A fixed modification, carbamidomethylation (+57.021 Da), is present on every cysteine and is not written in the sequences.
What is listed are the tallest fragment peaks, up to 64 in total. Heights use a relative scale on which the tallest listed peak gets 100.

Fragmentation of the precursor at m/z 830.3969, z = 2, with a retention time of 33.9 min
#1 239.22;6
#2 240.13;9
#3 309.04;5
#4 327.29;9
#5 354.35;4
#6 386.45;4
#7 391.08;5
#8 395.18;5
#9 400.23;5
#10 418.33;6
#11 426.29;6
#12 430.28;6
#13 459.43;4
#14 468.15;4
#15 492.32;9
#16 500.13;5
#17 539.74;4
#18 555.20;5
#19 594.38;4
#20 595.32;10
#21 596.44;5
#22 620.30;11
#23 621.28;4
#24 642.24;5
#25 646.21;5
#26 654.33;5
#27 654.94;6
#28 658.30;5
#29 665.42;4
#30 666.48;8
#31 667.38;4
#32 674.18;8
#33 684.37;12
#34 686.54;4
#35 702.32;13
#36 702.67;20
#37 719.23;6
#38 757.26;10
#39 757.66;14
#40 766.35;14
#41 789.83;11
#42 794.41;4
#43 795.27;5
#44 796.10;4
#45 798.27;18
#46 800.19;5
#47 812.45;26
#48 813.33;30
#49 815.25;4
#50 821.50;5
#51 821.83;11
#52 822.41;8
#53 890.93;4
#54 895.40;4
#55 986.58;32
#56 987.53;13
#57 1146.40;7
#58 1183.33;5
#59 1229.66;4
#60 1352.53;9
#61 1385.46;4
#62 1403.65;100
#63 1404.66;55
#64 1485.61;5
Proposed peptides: {"KQPCCPGLVQTTDR": "near certain"}
PTMs: only the fixed ones
Chemical formula: C67H114N22O23S2
Monoisotopic mass: 1658.7869 Da
Mass error: -4.6 ppm
Explained intensity: 51%
Backbone bonds with an ion: 9 of 13
Protein match: GH16 domain-containing protein (AB1Y20_003071, A0AB34JCJ9)
Organism: Prymnesium parvum
Neutral mass: 1658.779 Da
Residues the ladder does not order: P6-L8, T12-D13
Peak annotations:
- 1403.65: y12
- 1404.66: y12 M+1
- 986.58: y9
- 702.67: y12++
- 766.35: y13++
- 987.53: y9 M+1
- 620.30: y5
- 757.26: y13-H2O++
- 240.13: b2-NH3
- 1352.53: b12-H2O
- 492.32: y4
- 674.18: b5
- 719.23: y6
- 239.22: b2-H2O
- 821.50: precursor-H2O++
- 646.21: a5
- 1485.61: b13
- 391.08: y3
- 354.35: b3
- 621.28: y5 M+1

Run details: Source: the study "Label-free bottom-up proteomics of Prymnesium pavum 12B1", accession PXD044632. Source species: Prymnesium parvum. The sample: strain: 12B1; material: lyophilized cell pellet; extract: tryptic peptides (urea/SDS lysate). The digesting enzyme was trypsin. Instrument used: Orbitrap Fusion. Fragmentation used: CID. Low-resolution MS/MS; allow 0.5 m/z on fragment masses.